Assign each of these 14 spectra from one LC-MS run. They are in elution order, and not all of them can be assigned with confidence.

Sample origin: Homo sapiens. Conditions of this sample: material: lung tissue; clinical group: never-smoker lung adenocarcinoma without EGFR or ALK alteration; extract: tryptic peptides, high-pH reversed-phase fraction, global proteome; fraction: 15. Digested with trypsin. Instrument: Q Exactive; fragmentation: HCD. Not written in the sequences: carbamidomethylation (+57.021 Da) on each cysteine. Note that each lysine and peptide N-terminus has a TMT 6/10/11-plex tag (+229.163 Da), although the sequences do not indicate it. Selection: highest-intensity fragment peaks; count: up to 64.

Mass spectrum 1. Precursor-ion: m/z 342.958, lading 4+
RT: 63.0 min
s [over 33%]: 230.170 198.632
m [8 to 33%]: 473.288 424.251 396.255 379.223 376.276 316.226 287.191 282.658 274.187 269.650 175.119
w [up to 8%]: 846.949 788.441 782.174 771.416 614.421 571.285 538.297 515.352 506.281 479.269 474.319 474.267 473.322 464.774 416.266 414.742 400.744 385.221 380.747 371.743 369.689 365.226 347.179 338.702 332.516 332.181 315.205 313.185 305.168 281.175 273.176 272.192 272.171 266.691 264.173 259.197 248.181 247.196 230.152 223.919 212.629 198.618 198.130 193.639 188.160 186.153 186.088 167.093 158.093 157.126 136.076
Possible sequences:
* GHNAEVRK 99%
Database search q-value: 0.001
Species: Homo sapiens
Fragment ions: y_1 (376.276); y_2++ (266.691); y_3++ (316.226); y_4++ (380.747); y_5++ (416.266); y_6++ (473.288); b_1 (287.191); b_2 (424.251); b_2++ (212.629); b_3 (538.297); b_3++ (269.650); b_4++ (305.168); b_5++ (369.689); y_2-NH3 (515.352); y_3-NH3 (614.421); y_4-H2O++ (371.743); y_6-NH3++ (464.774); a_1 (259.197); a_2 (396.255); precursor-NH3++++ (338.702); EVR internal (385.221); intact tag (230.170)

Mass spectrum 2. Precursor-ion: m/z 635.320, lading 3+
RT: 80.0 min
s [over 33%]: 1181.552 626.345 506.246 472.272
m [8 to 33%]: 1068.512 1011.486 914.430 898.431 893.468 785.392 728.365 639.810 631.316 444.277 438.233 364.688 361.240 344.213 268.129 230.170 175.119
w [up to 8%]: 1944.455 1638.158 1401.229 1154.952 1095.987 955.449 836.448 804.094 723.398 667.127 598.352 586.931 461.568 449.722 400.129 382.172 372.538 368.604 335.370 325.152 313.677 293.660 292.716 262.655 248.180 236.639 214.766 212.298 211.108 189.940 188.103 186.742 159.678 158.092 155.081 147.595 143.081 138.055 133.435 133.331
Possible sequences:
* NQPGPP(+15.99)GP(+15.99)P(+15.99)GPP(+15.99)GSAGAR 75%
* none of these 25%
Fragment ions: y_1 (175.119); y_7 (631.316); y_8 (728.365); y_8++ (364.688); y_9 (785.392); y_10 (898.431); y_10++ (449.722); y_11 (1011.486); y_11++ (506.246); y_12 (1068.512); y_13 (1181.552); y_14++ (639.810); b_1 (344.213); b_2 (472.272); b_4 (626.345); b_5 (723.398); b_6 (836.448); b_7 (893.468); y_1-NH3 (158.092); a_2 (444.277); a_4 (598.352); PG internal (155.081); PP(+15.99) internal (211.108); GPP(+15.99) internal (268.129); GPP(+15.99)G internal (325.152); intact tag (230.170)

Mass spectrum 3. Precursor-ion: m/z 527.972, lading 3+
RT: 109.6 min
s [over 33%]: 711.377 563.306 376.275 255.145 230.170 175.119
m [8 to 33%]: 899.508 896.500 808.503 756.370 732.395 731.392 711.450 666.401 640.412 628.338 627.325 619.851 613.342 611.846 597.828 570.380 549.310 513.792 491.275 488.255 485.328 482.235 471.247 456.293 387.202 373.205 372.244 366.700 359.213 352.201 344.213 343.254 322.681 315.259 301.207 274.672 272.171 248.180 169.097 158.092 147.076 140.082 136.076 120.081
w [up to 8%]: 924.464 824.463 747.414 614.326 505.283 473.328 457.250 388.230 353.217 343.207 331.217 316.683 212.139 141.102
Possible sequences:
* EEREPAIALAPR selected as M+1 99%
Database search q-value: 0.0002
Species: Homo sapiens
Fragment ions: y_1 (175.119); y_2 (272.171); y_3 (343.207); y_4 (456.293); y_6 (640.412); y_7 (711.450); y_8 (808.503); y_11++ (611.846); b_1 (359.213); b_2 (488.255); b_3++ (322.681); b_4++ (387.202); b_6++ (471.247); b_8++ (563.306); b_9++ (619.851); y_1-NH3 (158.092); y_2-NH3 (255.145); b_3-NH3 (627.325); b_4-NH3 (756.370); b_6-NH3 (924.464); a_1 (331.217); PAIA internal (353.217); intact tag (230.170)

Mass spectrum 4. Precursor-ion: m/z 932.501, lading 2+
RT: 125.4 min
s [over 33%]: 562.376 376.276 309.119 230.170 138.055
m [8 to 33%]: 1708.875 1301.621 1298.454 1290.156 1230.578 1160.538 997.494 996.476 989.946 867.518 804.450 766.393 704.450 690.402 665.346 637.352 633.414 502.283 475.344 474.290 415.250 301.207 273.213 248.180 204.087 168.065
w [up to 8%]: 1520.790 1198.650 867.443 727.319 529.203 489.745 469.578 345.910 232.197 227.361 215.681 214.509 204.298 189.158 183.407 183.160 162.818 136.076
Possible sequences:
* ANSYTTEYAASVK selected as M+1 99%
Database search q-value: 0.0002
Species: Homo sapiens
Fragment ions: y_1 (376.276); y_2 (475.344); y_3 (562.376); y_4 (633.414); y_5 (704.450); y_6 (867.518); y_9 (1198.650); b_1 (301.207); b_2 (415.250); b_3 (502.283); b_4 (665.346); b_5 (766.393); b_6 (867.443); b_7 (996.476); b_9 (1230.578); b_10 (1301.621); a_1 (273.213); a_3 (474.290); a_4 (637.352); imm(Y) (136.076); intact tag (230.170)

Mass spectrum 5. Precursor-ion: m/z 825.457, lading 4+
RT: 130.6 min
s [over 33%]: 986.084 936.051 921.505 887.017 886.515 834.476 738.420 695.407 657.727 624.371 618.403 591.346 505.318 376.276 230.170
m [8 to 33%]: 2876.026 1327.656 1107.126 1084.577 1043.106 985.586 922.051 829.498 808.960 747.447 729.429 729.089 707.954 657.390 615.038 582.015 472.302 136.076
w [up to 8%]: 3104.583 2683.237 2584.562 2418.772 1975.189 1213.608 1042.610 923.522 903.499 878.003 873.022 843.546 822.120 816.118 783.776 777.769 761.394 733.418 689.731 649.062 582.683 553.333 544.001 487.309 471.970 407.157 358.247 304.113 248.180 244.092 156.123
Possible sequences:
* QKQVKDNENVVNEYSSELEK selected as M+2 95%
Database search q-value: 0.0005
Species: Homo sapiens
Fragment ions: y_1 (376.276); y_2 (505.318); y_3 (618.403); y_4 (747.447); y_5 (834.476); y_6 (921.505); y_7 (1084.577); y_8 (1213.608); y_9 (1327.656); b_2++ (358.247); b_3 (843.546); b_6++ (707.954); b_6+++ (472.302); b_8++ (829.498); b_8+++ (553.333); b_9++ (886.515); b_9+++ (591.346); b_10++ (936.051); b_10+++ (624.371); b_11++ (985.586); b_11+++ (657.390); b_12++ (1042.610); b_12+++ (695.407); b_13++ (1107.126); b_13+++ (738.420); y_2-H2O (487.309); y_4-H2O (729.429); y_6-H2O (903.499); b_9-NH3++ (878.003); NE internal (244.092); SSE internal (304.113); NEY internal (407.157); imm(Y) (136.076); intact tag (230.170); b_11+++ M+1 (657.727); b_9++ M+1 (887.017); b_11++ M+1 (986.084); b_12++ M+1 (1043.106)

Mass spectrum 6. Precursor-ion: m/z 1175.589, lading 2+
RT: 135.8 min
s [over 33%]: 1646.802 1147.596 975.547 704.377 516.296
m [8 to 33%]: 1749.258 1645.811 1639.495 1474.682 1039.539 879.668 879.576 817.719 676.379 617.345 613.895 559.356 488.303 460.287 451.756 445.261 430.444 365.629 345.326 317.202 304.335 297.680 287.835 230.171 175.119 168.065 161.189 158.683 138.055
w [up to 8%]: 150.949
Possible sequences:
* SQATSPGQTN(+0.98)GDSSLEVLATR selected as M+1 90%
Species: Homo sapiens
Fragment ions: y_1 (175.119); y_4 (460.287); y_5 (559.356); y_9 (975.547); y_11 (1147.596); y_16 (1645.811); b_1 (317.202); b_2 (445.261); b_3 (516.296); b_4 (617.345); b_5 (704.377); a_3 (488.303); a_5 (676.379); intact tag (230.171); y_16 M+1 (1646.802)

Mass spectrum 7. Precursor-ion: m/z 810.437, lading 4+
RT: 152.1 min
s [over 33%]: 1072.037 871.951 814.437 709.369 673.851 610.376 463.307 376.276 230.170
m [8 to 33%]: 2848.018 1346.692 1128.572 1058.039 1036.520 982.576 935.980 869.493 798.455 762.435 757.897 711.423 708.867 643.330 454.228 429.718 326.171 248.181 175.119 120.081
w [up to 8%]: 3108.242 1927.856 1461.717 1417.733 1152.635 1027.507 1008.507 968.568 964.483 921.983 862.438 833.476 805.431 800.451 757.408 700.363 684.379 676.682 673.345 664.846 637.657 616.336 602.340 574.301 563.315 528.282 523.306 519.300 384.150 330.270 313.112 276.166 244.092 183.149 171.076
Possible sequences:
* SQENKGEDAPLDQGSGAILASTFSK selected as M+1 99%
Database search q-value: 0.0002
Species: Homo sapiens
Fragment ions: y_1 (376.276); y_2 (463.307); y_3 (610.376); y_4 (711.423); y_5 (798.455); y_6 (869.493); y_7 (982.576); b_3 (574.301); b_5++ (523.306); b_7++ (616.336); b_8 (1346.692); b_8++ (673.851); b_9 (1417.733); b_9++ (709.369); b_10++ (757.897); b_11++ (814.437); b_12++ (871.951); b_13++ (935.980); b_14++ (964.483); b_16++ (1036.520); b_17++ (1072.037); b_18++ (1128.572); b_8-H2O++ (664.846); b_9-H2O++ (700.363); b_11-H2O++ (805.431); b_16-H2O++ (1027.507); EN internal (244.092); PLD internal (326.171); PLDQ internal (454.228); imm(F) (120.081); intact tag (230.170)

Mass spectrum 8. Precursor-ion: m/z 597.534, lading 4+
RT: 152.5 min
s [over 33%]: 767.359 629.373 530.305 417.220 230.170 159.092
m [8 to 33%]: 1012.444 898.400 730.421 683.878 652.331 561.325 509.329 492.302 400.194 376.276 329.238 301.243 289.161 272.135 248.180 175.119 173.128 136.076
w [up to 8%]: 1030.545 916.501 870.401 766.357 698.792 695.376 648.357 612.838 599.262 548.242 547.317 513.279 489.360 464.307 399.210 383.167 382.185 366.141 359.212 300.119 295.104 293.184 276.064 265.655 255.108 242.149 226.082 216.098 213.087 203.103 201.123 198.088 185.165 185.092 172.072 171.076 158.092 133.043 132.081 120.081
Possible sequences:
* VYCDMNTENGGWTVIQNR selected as M+1 95%
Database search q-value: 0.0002
Species: Homo sapiens
Fragment ions: y_1 (175.119); y_2 (289.161); y_3 (417.220); y_4 (530.305); y_4++ (265.655); y_5 (629.373); y_6 (730.421); y_7 (916.501); y_9 (1030.545); b_1 (329.238); b_2 (492.302); b_3 (652.331); b_4 (767.359); b_5 (898.400); b_6 (1012.444); y_1-NH3 (158.092); y_2-NH3 (272.135); y_3-H2O (399.210); y_3-NH3 (400.194); y_4-NH3 (513.279); a_1 (301.243); a_2 (464.307); a_5 (870.401); NG internal (172.072); TV-CO internal (173.128); NT-H2O internal (198.088); TV internal (201.123); NT internal (216.098); IQ internal (242.149); CD internal (276.064); imm(C(cam)) (133.043); imm(Y) (136.076); imm(W) (159.092); intact tag (230.170)

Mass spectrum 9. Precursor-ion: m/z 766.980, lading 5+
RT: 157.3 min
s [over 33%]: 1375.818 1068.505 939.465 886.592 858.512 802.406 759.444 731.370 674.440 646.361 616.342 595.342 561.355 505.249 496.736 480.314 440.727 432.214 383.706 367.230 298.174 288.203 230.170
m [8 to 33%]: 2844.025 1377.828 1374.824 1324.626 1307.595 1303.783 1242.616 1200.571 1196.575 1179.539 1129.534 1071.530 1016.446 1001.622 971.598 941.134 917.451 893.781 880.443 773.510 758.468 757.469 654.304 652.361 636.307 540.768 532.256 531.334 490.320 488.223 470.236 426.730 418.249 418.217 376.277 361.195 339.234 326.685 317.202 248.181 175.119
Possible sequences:
* HLDGNNEAALECLRQAEELIQQEHADQAEIR selected as M+1 98%
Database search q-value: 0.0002
Species: Homo sapiens
Fragment ions: y_1 (175.119); y_2 (288.203); y_5 (616.342); y_6 (731.370); y_7 (802.406); y_8 (939.465); y_8++ (470.236); y_9 (1068.505); y_10 (1196.575); y_11 (1324.626); y_22+++ (893.781); y_23+++ (917.451); y_24+++ (941.134); b_1 (367.230); b_2 (480.314); b_3 (595.342); b_3++ (298.174); b_4 (652.361); b_4++ (326.685); b_5++ (383.706); b_6 (880.443); b_6++ (440.727); b_7++ (505.249); b_8++ (540.768); y_10-NH3 (1179.539); y_11-NH3 (1307.595); y_11-NH3++ (654.304); b_6-NH3++ (432.214); b_7-NH3++ (496.736); b_8-NH3++ (532.256); a_1 (339.234); intact tag (230.170)

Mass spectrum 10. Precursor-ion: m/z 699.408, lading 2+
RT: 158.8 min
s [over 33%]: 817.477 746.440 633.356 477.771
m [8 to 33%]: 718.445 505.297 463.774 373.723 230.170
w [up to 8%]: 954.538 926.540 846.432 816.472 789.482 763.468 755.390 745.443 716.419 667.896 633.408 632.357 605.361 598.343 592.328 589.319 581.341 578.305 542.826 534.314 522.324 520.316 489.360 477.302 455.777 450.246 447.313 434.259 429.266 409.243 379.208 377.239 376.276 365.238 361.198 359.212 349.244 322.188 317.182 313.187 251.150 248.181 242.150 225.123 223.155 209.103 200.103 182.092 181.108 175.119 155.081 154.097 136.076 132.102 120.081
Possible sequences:
* FGAQLAHIQAL 99%
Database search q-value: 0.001
Species: Homo sapiens
Fragment ions: y_1 (132.102); y_5 (581.341); b_1 (377.239); b_2 (434.259); b_3 (505.297); b_4 (633.356); b_5 (746.440); b_6 (817.477); b_7 (954.538); b_7++ (477.771); b_8++ (534.314); b_9++ (598.343); y_3-H2O (313.187); a_1 (349.244); a_3 (477.302); a_4 (605.361); a_5 (718.445); a_6 (789.482); a_7 (926.540); AH-CO internal (181.108); AQ internal (200.103); AH internal (209.103); HI-CO internal (223.155); QL internal (242.150); HI internal (251.150); LAH internal (322.188); HIQ internal (379.208); QLAH internal (450.246); imm(F) (120.081); intact tag (230.170)

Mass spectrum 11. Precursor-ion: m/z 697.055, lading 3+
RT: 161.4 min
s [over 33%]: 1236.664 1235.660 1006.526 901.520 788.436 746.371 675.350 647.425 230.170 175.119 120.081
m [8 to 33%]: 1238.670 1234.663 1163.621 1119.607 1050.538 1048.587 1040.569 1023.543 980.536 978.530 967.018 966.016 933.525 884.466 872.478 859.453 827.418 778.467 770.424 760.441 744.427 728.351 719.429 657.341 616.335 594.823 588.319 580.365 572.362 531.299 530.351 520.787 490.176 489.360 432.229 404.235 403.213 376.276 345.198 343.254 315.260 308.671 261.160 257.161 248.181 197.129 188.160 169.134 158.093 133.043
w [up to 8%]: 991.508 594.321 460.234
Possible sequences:
* DSVGSLLFPVVEGRPMR selected as M+1 99%
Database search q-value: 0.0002
Species: Homo sapiens
Fragment ions: y_1 (175.119); y_3 (403.213); y_5 (616.335); y_5++ (308.671); y_9 (1040.569); y_9++ (520.787); y_10++ (594.321); y_16++ (872.478); b_1 (345.198); b_2 (432.229); b_3 (531.299); b_4 (588.319); b_5 (675.350); b_6 (788.436); b_7 (901.520); b_8 (1048.587); y_1-NH3 (158.093); y_6-NH3 (728.351); y_7-NH3 (827.418); y_9-NH3 (1023.543); b_5-H2O (657.341); b_6-H2O (770.424); a_2 (404.235); a_6 (760.441); PV-CO internal (169.134); PV internal (197.129); LF internal (261.160); imm(F) (120.081); intact tag (230.170); y_10++ M+1 (594.823)

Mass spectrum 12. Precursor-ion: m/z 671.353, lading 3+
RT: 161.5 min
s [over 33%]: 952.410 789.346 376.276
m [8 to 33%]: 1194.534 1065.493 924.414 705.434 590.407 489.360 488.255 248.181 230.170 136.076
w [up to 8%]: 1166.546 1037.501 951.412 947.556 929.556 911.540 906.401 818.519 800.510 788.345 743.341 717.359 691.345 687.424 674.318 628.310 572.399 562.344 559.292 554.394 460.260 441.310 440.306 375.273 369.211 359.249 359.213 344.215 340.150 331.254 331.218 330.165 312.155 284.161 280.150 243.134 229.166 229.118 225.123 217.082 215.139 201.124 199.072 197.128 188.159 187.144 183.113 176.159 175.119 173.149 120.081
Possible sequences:
* EEAS(+27.99)DYLELDTIK 85%
* none of these 15%
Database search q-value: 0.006
Species: Homo sapiens
Fragment ions: y_1 (376.276); y_2 (489.360); y_3 (590.407); y_4 (705.434); y_5 (818.519); y_6 (947.556); b_1 (359.213); b_2 (488.255); b_3 (559.292); b_4 (674.318); b_5 (789.346); b_6 (952.410); b_7 (1065.493); b_8 (1194.534); y_1-NH3 (359.249); y_3-H2O (572.399); y_4-H2O (687.424); y_4-H2O++ (344.215); y_5-H2O (800.510); y_6-H2O (929.556); a_1 (331.218); a_2 (460.260); a_6 (924.414); a_7 (1037.501); a_8 (1166.546); TI-CO internal (187.144); TI-H2O internal (197.128); DT-H2O internal (199.072); LD-CO internal (201.124); TI internal (215.139); DT internal (217.082); LE-H2O internal (225.123); LD internal (229.118); LE internal (243.134); LDT-H2O internal (312.155); LDT internal (330.165); imm(Y) (136.076); intact tag (230.170)

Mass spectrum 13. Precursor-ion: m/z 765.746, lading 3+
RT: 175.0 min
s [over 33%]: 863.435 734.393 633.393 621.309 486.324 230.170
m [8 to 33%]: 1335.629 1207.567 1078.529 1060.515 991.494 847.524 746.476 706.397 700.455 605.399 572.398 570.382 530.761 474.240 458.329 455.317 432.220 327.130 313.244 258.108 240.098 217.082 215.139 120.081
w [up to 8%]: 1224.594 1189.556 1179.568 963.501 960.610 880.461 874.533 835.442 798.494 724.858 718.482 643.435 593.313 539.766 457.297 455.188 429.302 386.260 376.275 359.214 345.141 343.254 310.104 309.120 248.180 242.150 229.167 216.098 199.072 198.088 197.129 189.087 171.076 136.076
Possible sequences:
* EDFLEQSEQLFGAKPV 99%
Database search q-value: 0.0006
Species: Homo sapiens
Fragment ions: y_2 (215.139); y_3 (572.398); y_4 (643.435); y_5 (700.455); y_6 (847.524); y_7 (960.610); b_1 (359.214); b_2 (474.240); b_3 (621.309); b_4 (734.393); b_5 (863.435); b_6 (991.494); b_7 (1078.529); b_8 (1207.567); b_9 (1335.629); y_2-H2O (197.129); b_7-H2O (1060.515); b_8-H2O (1189.556); a_3 (593.313); a_4 (706.397); a_5 (835.442); a_6 (963.501); a_8 (1179.568); SE-CO internal (189.087); QS-H2O internal (198.088); SE-H2O internal (199.072); QS internal (216.098); SE internal (217.082); EQ-H2O internal (240.098); QL internal (242.150); EQ internal (258.108); EQS-H2O internal (327.130); EQS internal (345.141); AK internal (429.302); KP internal (455.317); GAK internal (486.324); FGAK internal (633.393); imm(F) (120.081); intact tag (230.170)

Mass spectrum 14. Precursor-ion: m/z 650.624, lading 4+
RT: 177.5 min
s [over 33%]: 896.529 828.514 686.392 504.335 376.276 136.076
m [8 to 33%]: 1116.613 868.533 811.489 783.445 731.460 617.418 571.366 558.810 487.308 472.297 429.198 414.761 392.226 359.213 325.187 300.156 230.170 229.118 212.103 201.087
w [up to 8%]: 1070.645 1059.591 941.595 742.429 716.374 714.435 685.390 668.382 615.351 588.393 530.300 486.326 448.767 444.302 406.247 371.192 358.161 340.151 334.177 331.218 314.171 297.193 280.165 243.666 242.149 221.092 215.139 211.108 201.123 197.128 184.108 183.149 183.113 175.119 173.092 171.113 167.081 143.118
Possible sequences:
* EIVDPLYGIAEVEIPNIQK selected as M+1 99%
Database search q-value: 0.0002
Species: Homo sapiens
Fragment ions: y_1 (376.276); y_2 (504.335); y_3 (617.418); y_4 (731.460); y_5 (828.514); y_5++ (414.761); y_6 (941.595); y_7 (1070.645); b_1 (359.213); b_2 (472.297); b_3 (571.366); b_4 (686.392); b_5 (783.445); b_6 (896.529); b_7 (1059.591); b_8 (1116.613); y_2-H2O (486.326); y_2-NH3 (487.308); y_4-NH3 (714.435); y_5-NH3 (811.489); y_5-NH3++ (406.247); b_4-H2O (668.382); a_1 (331.218); a_2 (444.302); a_6 (868.533); GI-CO internal (143.118); GI internal (171.113); AE-CO internal (173.092); PN-CO internal (184.108); AE internal (201.087); EV-CO internal (201.123); EV-H2O internal (211.108); PN internal (212.103); YG internal (221.092); EV internal (229.118); IQ internal (242.149); AEV internal (300.156); IAE internal (314.171); IPN internal (325.187); LYG internal (334.177); EVE-H2O internal (340.151); EVE internal (358.161); GIAE internal (371.192); AEVE internal (429.198); PLYGIA internal (615.351); imm(Y) (136.076); intact tag (230.170)